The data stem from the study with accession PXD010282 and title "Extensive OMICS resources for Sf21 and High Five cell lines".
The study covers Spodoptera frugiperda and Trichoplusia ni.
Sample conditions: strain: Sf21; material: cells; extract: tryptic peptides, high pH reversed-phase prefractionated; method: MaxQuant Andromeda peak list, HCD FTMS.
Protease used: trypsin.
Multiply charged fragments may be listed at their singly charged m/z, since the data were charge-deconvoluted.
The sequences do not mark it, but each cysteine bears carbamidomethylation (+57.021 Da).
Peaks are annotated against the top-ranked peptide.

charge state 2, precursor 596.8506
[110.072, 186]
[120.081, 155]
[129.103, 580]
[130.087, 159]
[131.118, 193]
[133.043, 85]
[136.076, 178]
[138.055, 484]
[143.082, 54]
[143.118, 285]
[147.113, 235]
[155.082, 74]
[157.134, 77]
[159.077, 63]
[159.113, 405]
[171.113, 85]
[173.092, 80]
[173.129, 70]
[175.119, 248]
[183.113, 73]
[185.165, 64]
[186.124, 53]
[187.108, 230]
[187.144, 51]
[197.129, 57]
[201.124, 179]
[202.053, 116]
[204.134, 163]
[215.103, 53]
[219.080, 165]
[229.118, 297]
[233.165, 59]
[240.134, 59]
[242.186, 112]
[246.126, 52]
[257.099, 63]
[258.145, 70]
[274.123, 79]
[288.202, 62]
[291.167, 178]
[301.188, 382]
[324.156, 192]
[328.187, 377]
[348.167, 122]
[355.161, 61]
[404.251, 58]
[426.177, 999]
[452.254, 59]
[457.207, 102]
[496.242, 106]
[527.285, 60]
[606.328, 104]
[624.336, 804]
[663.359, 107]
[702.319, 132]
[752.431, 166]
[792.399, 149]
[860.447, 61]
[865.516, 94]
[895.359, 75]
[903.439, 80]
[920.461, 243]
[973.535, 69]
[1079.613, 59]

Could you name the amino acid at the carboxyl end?
Lysine, symbol K.

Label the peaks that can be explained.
{"y1": 147.113, "y2": 204.134, "y3": 301.188, "y5": 527.285, "y6": 624.336, "y7": 752.431, "y8": 865.516, "y10": 1079.613, "b2": 229.118, "b3": 328.187, "y1-H2O": 129.103, "y1-NH3": 130.087, "y2-H2O": 186.124, "y2-NH3": 187.108, "y6-H2O": 606.328, "a2": 201.124, "internal-PPE": 324.156, "internal-KPPE": 452.254}

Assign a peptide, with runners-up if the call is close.
IDVLKPPEPGK [near certain]